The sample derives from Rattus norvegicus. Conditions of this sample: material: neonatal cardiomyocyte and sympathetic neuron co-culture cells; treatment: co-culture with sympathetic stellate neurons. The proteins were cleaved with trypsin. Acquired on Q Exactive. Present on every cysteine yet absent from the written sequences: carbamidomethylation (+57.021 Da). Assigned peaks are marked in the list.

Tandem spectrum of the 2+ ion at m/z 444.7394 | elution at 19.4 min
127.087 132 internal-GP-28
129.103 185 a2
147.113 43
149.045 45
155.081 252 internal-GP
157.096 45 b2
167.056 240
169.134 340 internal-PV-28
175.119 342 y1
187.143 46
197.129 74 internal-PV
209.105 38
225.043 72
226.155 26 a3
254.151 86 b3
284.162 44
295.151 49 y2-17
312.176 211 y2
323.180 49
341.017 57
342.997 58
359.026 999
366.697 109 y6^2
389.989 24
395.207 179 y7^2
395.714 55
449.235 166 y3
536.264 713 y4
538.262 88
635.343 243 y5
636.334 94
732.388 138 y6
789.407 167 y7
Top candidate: VGPVSHHR - 0.90
Modifications: none
Formula: C38H61N15O10
Calculated monoisotopic mass: 887.4726 Da
Precursor mass error: -9.4 ppm
Cleavages seen: 7 of 7
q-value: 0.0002
Protein match: Dolichyl-diphosphooligosaccharide--protein glycosyltransferase 48 kDa subunit (Ddost, Q641Y0)
Location: 293-300
Protein's organism: Rattus norvegicus
Precursor neutral mass: 887.464 Da
Stretches of unproven order: none